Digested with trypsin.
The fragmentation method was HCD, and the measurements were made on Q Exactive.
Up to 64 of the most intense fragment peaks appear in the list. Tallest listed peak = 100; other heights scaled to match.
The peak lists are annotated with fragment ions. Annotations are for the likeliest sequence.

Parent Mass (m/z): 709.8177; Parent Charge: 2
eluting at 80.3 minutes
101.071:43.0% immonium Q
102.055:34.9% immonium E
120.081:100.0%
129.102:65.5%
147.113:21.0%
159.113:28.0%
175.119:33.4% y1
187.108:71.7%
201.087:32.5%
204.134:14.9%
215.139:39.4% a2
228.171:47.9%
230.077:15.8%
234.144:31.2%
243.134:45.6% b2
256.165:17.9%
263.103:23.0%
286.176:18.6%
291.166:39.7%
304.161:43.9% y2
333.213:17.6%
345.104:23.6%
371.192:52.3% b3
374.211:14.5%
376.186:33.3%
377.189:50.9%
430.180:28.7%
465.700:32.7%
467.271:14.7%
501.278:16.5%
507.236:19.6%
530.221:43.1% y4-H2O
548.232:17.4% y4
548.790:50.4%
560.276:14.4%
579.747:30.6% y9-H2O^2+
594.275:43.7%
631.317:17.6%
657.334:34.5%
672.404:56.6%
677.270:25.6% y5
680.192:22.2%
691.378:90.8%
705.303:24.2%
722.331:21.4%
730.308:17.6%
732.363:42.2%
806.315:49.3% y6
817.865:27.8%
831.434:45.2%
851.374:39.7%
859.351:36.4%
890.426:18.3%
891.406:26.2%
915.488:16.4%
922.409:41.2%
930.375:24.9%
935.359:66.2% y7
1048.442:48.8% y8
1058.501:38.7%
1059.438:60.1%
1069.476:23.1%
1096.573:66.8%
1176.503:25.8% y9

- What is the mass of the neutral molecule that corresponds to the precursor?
  That works out to 1417.621 Da: (m/z − 1.00728) × 2.

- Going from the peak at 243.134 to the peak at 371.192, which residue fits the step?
  The gap is 128.058, which matches glutamine (Q), residue mass 128.059.

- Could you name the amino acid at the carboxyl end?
  Arginine [R].

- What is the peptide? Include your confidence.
  1) LEQLEEEEDER, probability 99%